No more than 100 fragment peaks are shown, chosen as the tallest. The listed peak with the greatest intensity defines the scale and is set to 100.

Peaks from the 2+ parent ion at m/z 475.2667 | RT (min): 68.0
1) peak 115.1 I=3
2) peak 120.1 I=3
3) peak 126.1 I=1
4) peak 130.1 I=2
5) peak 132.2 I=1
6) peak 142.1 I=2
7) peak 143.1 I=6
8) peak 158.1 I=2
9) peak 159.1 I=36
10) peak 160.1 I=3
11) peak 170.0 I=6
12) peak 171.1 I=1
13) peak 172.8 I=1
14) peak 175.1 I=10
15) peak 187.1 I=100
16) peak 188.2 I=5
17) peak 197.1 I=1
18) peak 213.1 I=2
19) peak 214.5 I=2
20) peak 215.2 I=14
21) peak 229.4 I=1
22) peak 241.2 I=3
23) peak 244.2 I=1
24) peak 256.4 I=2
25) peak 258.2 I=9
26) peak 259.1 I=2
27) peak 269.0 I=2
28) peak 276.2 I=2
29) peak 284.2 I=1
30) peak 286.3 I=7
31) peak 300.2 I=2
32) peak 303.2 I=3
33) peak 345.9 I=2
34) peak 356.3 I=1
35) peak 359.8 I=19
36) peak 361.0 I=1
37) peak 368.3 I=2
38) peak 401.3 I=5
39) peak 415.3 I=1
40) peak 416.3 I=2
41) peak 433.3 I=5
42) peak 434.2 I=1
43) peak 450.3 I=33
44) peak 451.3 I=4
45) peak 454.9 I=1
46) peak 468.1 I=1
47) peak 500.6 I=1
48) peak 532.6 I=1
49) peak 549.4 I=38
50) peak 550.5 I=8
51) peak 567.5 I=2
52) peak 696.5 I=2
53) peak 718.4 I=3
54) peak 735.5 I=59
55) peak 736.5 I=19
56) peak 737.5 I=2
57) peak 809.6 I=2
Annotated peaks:
175.1,y1
303.2,y2
450.3,y3
549.4,y4
735.5,y5
215.2,b2
401.3,b3
286.3,y2-NH3
433.3,y3-NH3
718.4,y5-NH3
187.1,a2
120.1,F immonium
159.1,W immonium
434.2,y3-NH3 M+1
451.3,y3 M+1
550.5,y4 M+1
736.5,y5 M+1
Top hit: TLWVFQR 99%
Formula: C46H68N12O10
Calculated monoisotopic mass: 948.5181 Da
Share of listed intensity explained: 77%
Bonds covered: 5 of 6
Neutral mass: 948.519 Da

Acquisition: Biological source: Methylorubrum extorquens PA1. The sample: strain: PA1; material: bacterial cells. Proteins were subjected to digestion with trypsin. Acquisition details: instrument Orbitrap Fusion, fragmentation HCD. MS2 resolution: low (0.5 m/z tolerance).